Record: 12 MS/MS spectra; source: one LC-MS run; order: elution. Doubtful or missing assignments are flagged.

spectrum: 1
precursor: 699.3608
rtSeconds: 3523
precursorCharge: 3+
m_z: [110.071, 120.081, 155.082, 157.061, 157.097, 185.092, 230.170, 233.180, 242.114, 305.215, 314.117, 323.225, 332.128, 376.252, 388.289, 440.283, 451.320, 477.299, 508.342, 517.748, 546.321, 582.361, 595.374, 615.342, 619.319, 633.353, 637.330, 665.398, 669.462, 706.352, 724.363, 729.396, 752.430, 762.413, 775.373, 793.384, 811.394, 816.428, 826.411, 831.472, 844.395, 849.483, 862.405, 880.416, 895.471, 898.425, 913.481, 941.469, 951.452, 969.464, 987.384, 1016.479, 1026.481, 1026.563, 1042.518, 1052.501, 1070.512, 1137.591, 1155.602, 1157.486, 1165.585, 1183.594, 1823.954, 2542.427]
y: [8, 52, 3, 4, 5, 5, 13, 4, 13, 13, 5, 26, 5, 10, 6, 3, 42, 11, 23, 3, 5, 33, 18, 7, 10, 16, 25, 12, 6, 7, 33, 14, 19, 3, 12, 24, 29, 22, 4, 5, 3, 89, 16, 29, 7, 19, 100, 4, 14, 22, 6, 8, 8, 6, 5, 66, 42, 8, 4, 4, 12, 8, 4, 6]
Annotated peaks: 451.320 is y1, 582.361 is y2, 729.396 is y3, 816.428 is y4, 913.481 is y5, 1026.563 is y6, 376.252 is b1, 477.299 is b2, 637.330 is b3, 724.363 is b4, 811.394 is b5, 898.425 is b6, 969.464 is b7, 1070.512 is b8, 1183.594 is b9, 665.398 is y3-CH4SO, 752.430 is y4-CH4SO, 849.483 is y5-CH4SO, 895.471 is y5-H2O, 619.319 is b3-H2O, 706.352 is b4-H2O, 793.384 is b5-H2O, 880.416 is b6-H2O, 951.452 is b7-H2O, 1052.501 is b8-H2O, 1165.585 is b9-H2O, 941.469 is a7, 1042.518 is a8, 1155.602 is a9, 157.097 is internal PS-CO, 185.092 is internal PS, 314.117 is internal PSM[Oxidation]-H2O, 332.128 is internal PSM[Oxidation], 305.215 is whole tag
Plausible peptides:
1) [TMTpro]-ATC[Carbamidomethyl]SSSATLPSM[Oxidation]MK[TMTpro] (high)
Modifications: a TMTpro tag on the N-terminus, carbamidomethylation on C3, oxidation on M12 and a TMTpro tag on K14
Mass error: -0.1 ppm
Measured neutral mass: 2095.061 Da
Peptide ends: one end was not made by the enzyme

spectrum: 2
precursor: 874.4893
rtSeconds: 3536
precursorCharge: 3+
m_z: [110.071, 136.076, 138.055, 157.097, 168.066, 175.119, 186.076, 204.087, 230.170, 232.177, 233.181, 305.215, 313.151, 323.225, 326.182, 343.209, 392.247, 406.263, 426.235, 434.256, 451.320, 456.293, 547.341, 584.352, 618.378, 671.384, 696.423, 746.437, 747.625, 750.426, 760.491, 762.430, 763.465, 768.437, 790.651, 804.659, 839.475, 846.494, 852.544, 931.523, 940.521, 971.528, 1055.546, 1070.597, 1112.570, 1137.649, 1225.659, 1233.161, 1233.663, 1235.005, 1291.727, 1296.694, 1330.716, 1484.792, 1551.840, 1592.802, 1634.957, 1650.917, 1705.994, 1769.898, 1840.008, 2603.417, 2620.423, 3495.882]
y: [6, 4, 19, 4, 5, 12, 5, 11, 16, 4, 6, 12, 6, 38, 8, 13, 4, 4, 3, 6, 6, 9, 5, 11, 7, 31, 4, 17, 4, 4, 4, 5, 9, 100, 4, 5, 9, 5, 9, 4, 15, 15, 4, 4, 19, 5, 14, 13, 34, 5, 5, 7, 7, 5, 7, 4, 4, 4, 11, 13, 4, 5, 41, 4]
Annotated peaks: 175.119 is y1, 971.528 is y10, 1070.597 is y11, 1233.663 is y12, 1330.716 is y13, 1484.792 is y15, 1769.898 is y19, 852.544 is b2, 1137.649 is b6, 1291.727 is b8, 1551.840 is b10, 1650.917 is b11, 768.437 is y8-H2O, 136.076 is imm Y, 305.215 is whole tag
Plausible peptides:
1) [TMTpro]-K[TMTpro]N[Deamidated]GNGGPGPYVGQAGTATLPR (fairly high)
Modifications: a TMTpro tag on the N-terminus, a TMTpro tag on K1 and deamidation on N2
Mass error: +9.2 ppm
Measured neutral mass: 2620.446 Da

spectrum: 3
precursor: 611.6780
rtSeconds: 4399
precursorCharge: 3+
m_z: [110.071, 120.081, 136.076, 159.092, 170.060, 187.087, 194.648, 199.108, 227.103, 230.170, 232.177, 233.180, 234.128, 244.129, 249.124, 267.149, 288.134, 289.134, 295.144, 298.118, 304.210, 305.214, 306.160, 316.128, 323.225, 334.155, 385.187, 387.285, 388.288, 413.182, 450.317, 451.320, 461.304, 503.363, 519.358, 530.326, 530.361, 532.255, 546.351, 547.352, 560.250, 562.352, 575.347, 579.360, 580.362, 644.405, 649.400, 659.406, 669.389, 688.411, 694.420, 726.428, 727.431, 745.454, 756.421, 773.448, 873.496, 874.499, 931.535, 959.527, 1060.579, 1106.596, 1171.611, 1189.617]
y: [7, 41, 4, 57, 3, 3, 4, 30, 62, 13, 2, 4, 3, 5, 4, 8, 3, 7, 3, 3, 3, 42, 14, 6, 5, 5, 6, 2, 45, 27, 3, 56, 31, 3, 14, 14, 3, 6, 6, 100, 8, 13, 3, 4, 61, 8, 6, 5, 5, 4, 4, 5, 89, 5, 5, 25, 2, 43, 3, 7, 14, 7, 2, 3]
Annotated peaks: 451.320 is y1, 580.362 is y2, 727.431 is y3, 874.499 is y4, 1060.579 is y5, 1189.617 is y6, 547.352 is b2, 644.405 is b3, 773.448 is b4, 959.527 is b5, 1106.596 is b6, 562.352 is y2-H2O, 1171.611 is y6-H2O, 530.326 is b2-NH3, 756.421 is b4-NH3, 519.358 is a2, 745.454 is a4, 931.535 is a5, 199.108 is internal PE-CO, 227.103 is internal PE, 267.149 is internal FF-CO, 288.134 is internal EW-CO, 295.144 is internal FF, 298.118 is internal EW-H2O, 306.160 is internal WF-CO, 316.128 is internal EW, 334.155 is internal WF, 413.182 is internal PEW, 530.361 is internal K[TMTpro]P, 560.250 is internal PEWF, 659.406 is internal K[TMTpro]PE, 120.081 is imm F, 159.092 is imm W, 305.214 is whole tag
Plausible peptides:
1) NK[TMTpro]PEWFFEK[TMTpro] (high)
Modifications: a TMTpro tag on K2 and a TMTpro tag on K9
Mass error: +0.2 ppm
Measured neutral mass: 1832.012 Da

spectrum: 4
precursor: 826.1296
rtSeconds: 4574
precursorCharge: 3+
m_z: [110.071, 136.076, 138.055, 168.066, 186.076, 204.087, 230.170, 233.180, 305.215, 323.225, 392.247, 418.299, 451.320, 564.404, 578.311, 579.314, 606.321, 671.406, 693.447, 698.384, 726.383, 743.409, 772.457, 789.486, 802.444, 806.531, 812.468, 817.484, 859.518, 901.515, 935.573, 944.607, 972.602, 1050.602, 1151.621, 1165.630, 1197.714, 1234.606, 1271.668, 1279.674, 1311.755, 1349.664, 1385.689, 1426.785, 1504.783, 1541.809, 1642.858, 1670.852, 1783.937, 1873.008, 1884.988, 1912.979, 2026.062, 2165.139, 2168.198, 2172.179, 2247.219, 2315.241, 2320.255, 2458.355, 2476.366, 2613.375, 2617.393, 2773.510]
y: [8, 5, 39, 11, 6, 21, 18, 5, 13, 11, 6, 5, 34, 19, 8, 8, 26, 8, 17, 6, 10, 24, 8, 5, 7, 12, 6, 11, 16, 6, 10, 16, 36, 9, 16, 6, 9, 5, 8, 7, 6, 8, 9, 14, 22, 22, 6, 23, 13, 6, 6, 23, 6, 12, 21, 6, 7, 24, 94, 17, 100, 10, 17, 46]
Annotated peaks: 451.320 is y1, 564.404 is y2, 693.447 is y3, 806.531 is y4, 935.573 is y5, 1050.602 is y6, 1165.630 is y7, 1311.755 is b12, 1426.785 is b13, 1541.809 is b14, 1670.852 is b15, 1783.937 is b16, 1912.979 is b17, 2026.062 is b18, 1642.858 is a15, 1884.988 is a17, 2476.366 is parent, 110.071 is imm H, 305.215 is whole tag
Plausible peptides:
1) VVAVHLHQTVQVDDELEIK[TMTpro] (fairly high)
Modifications: a TMTpro tag on K19
Mass error: +0.5 ppm
Measured neutral mass: 2475.367 Da

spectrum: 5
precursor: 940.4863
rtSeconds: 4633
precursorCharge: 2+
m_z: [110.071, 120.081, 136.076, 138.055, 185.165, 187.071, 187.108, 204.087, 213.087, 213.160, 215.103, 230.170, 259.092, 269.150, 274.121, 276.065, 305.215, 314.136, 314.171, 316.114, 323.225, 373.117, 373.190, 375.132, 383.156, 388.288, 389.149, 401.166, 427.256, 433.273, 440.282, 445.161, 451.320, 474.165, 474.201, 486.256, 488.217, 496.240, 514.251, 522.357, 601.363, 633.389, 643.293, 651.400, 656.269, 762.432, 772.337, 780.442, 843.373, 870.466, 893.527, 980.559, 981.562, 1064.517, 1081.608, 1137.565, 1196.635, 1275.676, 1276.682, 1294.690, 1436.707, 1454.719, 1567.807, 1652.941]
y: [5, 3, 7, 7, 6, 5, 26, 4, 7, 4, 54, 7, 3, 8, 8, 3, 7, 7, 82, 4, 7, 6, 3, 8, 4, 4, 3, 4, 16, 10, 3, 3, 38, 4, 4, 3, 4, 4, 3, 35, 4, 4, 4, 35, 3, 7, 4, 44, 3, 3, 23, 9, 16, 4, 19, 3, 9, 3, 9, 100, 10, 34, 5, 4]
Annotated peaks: 451.320 is y1, 522.357 is y2, 651.400 is y3, 780.442 is y4, 893.527 is y5, 980.559 is y6, 1081.608 is y7, 1196.635 is y8, 215.103 is b2, 314.171 is b3, 427.256 is b4, 633.389 is y3-H2O, 762.432 is y4-H2O, 1275.676 is y9-H2O, 187.108 is a2, 185.165 is internal VI-CO, 213.087 is internal PD, 213.160 is internal VI, 259.092 is internal EE, 274.121 is internal IC[Carbamidomethyl], 314.136 is internal PDT, 373.117 is internal C[Carbamidomethyl]PD, 373.190 is internal VIC[Carbamidomethyl], 401.166 is internal PDTS, 474.165 is internal C[Carbamidomethyl]PDT, 514.251 is internal PDTSL, 643.293 is internal PDTSLE, 305.215 is whole tag
Plausible peptides:
1) DVVIC[Carbamidomethyl]PDTSLEEAK[TMTpro] (high)
Modifications: carbamidomethylation on C5 and a TMTpro tag on K14
Mass error: +0.6 ppm
Measured neutral mass: 1878.958 Da

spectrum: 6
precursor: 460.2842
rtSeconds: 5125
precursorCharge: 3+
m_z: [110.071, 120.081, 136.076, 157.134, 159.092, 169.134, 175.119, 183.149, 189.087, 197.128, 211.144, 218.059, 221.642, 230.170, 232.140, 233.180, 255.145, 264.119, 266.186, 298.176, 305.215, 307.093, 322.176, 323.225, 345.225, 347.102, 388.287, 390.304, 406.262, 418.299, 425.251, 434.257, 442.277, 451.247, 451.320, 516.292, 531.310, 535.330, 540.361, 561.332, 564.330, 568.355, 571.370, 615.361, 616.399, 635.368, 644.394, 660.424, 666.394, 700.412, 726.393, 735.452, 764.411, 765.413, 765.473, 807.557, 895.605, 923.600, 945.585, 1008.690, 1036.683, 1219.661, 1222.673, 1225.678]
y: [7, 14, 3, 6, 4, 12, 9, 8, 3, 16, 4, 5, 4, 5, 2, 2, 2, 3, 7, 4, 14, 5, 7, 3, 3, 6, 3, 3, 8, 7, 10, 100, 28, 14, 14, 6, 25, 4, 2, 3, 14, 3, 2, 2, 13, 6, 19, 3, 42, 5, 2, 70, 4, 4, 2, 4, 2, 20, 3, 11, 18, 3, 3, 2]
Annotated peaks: 175.119 is y1, 232.140 is y2, 345.225 is y3, 442.277 is y4, 221.642 is y4++, 735.452 is y7, 945.585 is y9, 434.257 is b1, 531.310 is b2, 644.394 is b3, 425.251 is y4-NH3, 406.262 is a1, 616.399 is a3, 169.134 is internal T[Dehydrated]L-CO, 183.149 is internal PL-CO, 197.128 is internal T[Dehydrated]L, 211.144 is internal PL, 305.215 is whole tag
Plausible peptides:
1) [TMTpro]-EPLPT[Dehydrated]LPLGR (fairly high)
Modifications: a TMTpro tag on the N-terminus and dehydration on T5
Mass error: +0.2 ppm
Measured neutral mass: 1377.831 Da

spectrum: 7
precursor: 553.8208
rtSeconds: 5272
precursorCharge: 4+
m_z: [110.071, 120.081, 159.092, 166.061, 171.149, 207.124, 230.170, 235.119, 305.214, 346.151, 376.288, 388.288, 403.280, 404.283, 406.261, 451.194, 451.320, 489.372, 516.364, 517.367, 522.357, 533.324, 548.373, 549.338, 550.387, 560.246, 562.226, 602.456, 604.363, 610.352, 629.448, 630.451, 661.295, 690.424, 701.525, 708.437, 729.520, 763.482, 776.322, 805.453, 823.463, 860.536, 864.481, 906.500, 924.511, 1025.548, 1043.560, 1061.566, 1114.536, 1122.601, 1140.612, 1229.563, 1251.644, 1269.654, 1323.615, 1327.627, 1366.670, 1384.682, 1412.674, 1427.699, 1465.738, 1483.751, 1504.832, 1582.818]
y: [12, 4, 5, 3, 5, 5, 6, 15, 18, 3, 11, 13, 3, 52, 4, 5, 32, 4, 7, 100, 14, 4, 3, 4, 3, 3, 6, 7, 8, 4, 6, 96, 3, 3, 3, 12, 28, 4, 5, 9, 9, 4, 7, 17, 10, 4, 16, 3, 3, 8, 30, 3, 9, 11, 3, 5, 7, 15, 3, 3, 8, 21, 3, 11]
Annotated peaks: 451.320 is y1, 522.357 is y2, 708.437 is y3, 823.463 is y4, 906.500 is y5, 1043.560 is y6, 1140.612 is y7, 1269.654 is y8, 1384.682 is y9, 1483.751 is y10, 1582.818 is y11, 404.283 is b1, 517.367 is b2, 630.451 is b3, 729.520 is b4, 1504.832 is b11, 690.424 is y3-H2O, 805.453 is y4-H2O, 1025.548 is y6-H2O, 1122.601 is y7-H2O, 1251.644 is y8-H2O, 1366.670 is y9-H2O, 1465.738 is y10-H2O, 376.288 is a1, 489.372 is a2, 602.456 is a3, 701.525 is a4, 207.124 is internal PH-CO, 235.119 is internal PH, 110.071 is imm H, 159.092 is imm W, 305.214 is whole tag
Plausible peptides:
1) [TMTpro]-VLLVVDEPHT[Dehydrated]DWAK[TMTpro] (medium)
2) [TMTpro]-VLLVVDEPHTD[Dehydrated]WAK[TMTpro] (very low)
The fragments leave the site open.
Measured neutral mass: 2211.254 Da

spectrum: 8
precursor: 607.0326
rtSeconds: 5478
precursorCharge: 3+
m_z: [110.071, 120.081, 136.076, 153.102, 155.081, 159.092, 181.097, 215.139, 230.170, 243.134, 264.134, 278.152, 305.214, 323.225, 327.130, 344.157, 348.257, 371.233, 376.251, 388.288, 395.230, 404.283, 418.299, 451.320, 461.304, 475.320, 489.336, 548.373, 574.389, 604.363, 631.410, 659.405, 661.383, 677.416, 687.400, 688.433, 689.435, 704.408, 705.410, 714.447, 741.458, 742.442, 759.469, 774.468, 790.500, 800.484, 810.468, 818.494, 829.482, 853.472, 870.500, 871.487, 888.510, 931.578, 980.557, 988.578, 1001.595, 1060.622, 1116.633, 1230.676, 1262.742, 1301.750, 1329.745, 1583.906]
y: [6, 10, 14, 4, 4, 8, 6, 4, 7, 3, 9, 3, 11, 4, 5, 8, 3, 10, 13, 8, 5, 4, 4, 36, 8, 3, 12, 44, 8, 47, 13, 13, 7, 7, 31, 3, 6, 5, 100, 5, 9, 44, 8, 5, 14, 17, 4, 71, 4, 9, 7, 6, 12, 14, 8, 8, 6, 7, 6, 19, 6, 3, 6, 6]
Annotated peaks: 451.320 is y1, 548.373 is y2, 631.410 is y3, 759.469 is y4, 888.510 is y5, 1001.595 is y6, 376.251 is b1, 489.336 is b2, 604.363 is b3, 705.410 is b4, 818.494 is b5, 931.578 is b6, 1060.622 is b7, 741.458 is y4-H2O, 742.442 is y4-NH3, 371.233 is y4-H2O++, 870.500 is y5-H2O, 871.487 is y5-NH3, 687.400 is b4-H2O, 800.484 is b5-H2O, 348.257 is a1, 677.416 is a4, 790.500 is a5, 153.102 is internal T[Dehydrated]P-CO, 181.097 is internal T[Dehydrated]P, 215.139 is internal TL, 243.134 is internal LE, 305.214 is whole tag
Plausible peptides:
1) [TMTpro]-ALDTLLEQT[Dehydrated]PK[TMTpro] (fairly high)
Modifications: a TMTpro tag on the N-terminus, dehydration on T9 and a TMTpro tag on K11
Mass error: +0.6 ppm
Measured neutral mass: 1818.076 Da

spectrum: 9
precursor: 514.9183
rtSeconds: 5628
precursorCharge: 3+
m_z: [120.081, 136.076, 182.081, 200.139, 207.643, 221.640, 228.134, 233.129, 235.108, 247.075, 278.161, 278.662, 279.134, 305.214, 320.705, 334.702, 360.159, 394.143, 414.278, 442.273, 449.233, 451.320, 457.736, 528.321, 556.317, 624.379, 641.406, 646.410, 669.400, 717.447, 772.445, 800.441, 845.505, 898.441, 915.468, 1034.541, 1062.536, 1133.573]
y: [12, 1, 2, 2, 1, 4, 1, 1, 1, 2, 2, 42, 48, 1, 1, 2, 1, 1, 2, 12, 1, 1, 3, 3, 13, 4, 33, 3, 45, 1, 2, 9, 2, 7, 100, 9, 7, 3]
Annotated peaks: 182.081 is y1, 279.134 is y2, 442.273 is b1, 221.640 is b1++, 556.317 is b2, 278.662 is b2++, 669.400 is b3, 800.441 is b4, 915.468 is b5, 1062.536 is b6, 1133.573 is b7, 898.441 is b5-NH3, 449.233 is b5-H2O++, 414.278 is a1, 528.321 is a2, 641.406 is a3, 772.445 is a4, 1034.541 is a6, 200.139 is internal NI-CO, 228.134 is internal NI, 247.075 is internal MD, 360.159 is internal IMD, 394.143 is internal MDF, 120.081 is imm F, 136.076 is imm Y, 305.214 is whole tag
Plausible peptides:
1) [TMTpro]-HNIMDFAMPY (high)
Modifications: a TMTpro tag on the N-terminus
Mass error: -0.0 ppm
Measured neutral mass: 1541.733 Da
Peptide ends: one end was not made by the enzyme

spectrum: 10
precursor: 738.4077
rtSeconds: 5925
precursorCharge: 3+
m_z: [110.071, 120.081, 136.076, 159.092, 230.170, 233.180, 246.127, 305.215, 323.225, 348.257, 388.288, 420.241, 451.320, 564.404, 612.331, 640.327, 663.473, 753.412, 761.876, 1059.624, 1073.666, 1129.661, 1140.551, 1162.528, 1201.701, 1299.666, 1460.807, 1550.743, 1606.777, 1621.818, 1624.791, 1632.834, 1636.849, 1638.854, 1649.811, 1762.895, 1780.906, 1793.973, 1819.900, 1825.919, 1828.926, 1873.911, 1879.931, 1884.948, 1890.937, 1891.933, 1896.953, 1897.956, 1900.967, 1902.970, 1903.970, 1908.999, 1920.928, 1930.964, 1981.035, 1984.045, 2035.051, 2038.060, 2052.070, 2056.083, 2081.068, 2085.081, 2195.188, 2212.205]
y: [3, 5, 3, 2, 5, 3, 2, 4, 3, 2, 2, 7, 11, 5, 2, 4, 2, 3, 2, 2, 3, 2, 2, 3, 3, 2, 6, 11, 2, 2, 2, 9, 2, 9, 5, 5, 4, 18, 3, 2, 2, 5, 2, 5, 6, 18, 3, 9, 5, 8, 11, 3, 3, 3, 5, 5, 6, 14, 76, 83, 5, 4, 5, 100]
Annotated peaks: 451.320 is y1, 564.404 is y2, 663.473 is y3, 1460.807 is y10, 1793.973 is y13, 420.241 is b1, 640.327 is b3, 753.412 is b4, 1162.528 is b8, 1550.743 is b11, 1649.811 is b12, 1762.895 is b13, 612.331 is a3, 1621.818 is a12, 120.081 is imm F, 136.076 is imm Y, 305.215 is whole tag
Plausible peptides:
1) [TMTpro]-DGYISNGELFQVLK[TMTpro], carrying a sodium ion in place of a proton (+21.982 Da) at an undetermined site (fairly high)
Measured neutral mass: 2212.201 Da

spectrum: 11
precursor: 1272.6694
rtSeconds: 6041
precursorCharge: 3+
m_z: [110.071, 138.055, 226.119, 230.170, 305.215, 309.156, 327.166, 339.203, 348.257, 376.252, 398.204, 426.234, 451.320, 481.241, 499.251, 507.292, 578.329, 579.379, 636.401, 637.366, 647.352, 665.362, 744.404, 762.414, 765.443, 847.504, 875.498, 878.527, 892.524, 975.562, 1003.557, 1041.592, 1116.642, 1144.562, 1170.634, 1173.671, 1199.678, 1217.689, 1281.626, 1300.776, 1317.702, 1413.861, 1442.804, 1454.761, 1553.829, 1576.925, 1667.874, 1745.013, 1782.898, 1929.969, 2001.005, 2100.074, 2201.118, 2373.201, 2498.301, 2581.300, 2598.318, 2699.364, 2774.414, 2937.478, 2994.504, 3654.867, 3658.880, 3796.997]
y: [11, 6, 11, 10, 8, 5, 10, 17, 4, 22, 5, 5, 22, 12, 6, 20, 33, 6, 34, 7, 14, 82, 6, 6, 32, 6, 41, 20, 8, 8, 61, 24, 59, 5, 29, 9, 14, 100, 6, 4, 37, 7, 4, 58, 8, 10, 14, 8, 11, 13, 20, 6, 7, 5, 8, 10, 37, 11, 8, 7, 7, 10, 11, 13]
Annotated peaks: 451.320 is y1, 579.379 is y2, 636.401 is y3, 765.443 is y4, 878.527 is y5, 1041.592 is y6, 1170.634 is y7, 1317.702 is y8, 1454.761 is y9, 1553.829 is y10, 1667.874 is y11, 1782.898 is y12, 1929.969 is y13, 2001.005 is y14, 2100.074 is y15, 2201.118 is y16, 2373.201 is y18, 2598.318 is y20, 2699.364 is y21, 376.252 is b1, 507.292 is b2, 578.329 is b3, 665.362 is b4, 762.414 is b5, 875.498 is b6, 1003.557 is b7, 1116.642 is b8, 1217.689 is b9, 1442.804 is b11, 2498.301 is b21, 2774.414 is b23, 2937.478 is b24, 2581.300 is y20-NH3, 647.352 is b4-H2O, 744.404 is b5-H2O, 1199.678 is b9-H2O, 348.257 is a1, 637.366 is a4, 847.504 is a6, 975.562 is a7, 226.119 is internal PQ, 309.156 is internal TPQ-H2O, 327.166 is internal TPQ, 339.203 is internal PLQ, 398.204 is internal PQTA, 426.234 is internal SPLQ, 499.251 is internal PQTAT, 110.071 is imm H, 305.215 is whole tag
Plausible peptides:
1) [TMTpro]-AMASPLQITPQTATVAFDNVHFEYIEGQK[TMTpro] picked at isotope +1 (high)
Modifications: a TMTpro tag on the N-terminus and a TMTpro tag on K29
Measured neutral mass: 3814.986 Da (M+1 peak)

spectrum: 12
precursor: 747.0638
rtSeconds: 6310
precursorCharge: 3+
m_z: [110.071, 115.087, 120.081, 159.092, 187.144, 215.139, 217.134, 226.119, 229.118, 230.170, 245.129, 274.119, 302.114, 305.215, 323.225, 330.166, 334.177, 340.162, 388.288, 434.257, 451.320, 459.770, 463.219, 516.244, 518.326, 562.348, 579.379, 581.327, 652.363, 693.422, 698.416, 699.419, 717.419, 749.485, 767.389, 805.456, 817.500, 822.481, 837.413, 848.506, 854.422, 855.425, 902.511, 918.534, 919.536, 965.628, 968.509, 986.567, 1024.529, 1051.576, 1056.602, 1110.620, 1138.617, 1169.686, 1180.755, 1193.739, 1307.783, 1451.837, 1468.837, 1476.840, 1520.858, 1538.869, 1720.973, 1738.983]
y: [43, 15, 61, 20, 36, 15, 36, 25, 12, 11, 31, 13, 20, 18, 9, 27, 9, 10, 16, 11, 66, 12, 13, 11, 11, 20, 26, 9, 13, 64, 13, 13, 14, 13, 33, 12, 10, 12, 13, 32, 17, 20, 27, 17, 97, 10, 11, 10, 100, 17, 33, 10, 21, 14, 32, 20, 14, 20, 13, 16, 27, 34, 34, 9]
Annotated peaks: 451.320 is y1, 579.379 is y2, 693.422 is y3, 918.534 is y5, 459.770 is y5++, 215.139 is b2, 330.166 is b3, 516.244 is b4, 562.348 is y2-NH3, 187.144 is a2, 334.177 is internal VSF, 340.162 is internal PQN, 463.219 is internal SFVE, 120.081 is imm F, 159.092 is imm W, 305.215 is whole tag
Plausible peptides:
1) TIDWVSFVEIMPQNQK[TMTpro] (fairly high)
Modifications: a TMTpro tag on K16
Mass error: +0.7 ppm
Measured neutral mass: 2238.170 Da

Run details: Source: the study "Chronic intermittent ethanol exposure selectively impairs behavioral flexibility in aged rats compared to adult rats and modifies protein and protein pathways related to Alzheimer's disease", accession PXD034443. The sample analysed here came from Rattus norvegicus. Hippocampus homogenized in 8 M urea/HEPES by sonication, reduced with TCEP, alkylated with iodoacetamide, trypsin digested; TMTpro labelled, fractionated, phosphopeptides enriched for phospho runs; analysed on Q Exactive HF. The sample: material: hippocampus; time: young adult (8 weeks old at start); tmt mix: ethanol gavage and water gavage rats; fraction: 6. Proteins were subjected to digestion with trypsin. Spectra were acquired on Q Exactive HF.